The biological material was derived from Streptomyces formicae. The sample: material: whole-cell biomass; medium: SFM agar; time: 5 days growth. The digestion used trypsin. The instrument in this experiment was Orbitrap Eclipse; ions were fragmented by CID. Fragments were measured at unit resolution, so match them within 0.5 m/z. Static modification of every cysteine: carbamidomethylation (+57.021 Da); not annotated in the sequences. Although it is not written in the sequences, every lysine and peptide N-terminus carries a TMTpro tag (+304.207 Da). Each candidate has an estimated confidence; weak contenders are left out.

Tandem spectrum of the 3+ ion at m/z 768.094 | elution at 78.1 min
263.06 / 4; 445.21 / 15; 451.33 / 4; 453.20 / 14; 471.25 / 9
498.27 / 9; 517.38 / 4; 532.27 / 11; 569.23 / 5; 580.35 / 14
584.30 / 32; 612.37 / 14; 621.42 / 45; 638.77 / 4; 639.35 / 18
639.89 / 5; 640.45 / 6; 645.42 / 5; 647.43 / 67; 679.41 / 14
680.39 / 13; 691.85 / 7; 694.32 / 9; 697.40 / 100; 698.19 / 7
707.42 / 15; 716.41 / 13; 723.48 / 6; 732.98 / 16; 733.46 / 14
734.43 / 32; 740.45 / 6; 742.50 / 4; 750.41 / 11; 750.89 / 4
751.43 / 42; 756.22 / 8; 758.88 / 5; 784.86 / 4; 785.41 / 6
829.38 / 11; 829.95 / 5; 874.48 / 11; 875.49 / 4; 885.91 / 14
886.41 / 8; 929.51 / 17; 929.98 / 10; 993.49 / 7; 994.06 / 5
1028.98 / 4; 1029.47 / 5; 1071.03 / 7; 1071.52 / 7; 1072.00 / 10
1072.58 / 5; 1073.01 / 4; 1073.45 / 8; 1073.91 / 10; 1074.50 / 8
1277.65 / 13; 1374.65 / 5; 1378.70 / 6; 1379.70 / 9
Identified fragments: 445.21 = y5; 532.27 = y6; 645.42 = y7; 716.41 = y8; 874.48 = b6; 829.38 = b15(2+); 885.91 = b16(2+); 929.51 = b17(2+); 993.49 = b19(2+); 1028.98 = b20(2+); 471.25 = y11-18(2+); 691.85 = b12-18(2+); 733.46 = a5; 875.49 = b6 13C
Best match: NEGGVLPLASTGSVALSGAAAR
Probability: 90%
Alternative assignments: none
PTMs: only the fixed ones
Calculated monoisotopic mass: 2301.2613 Da
Explained intensity: 17%
Bonds covered: 7 of 21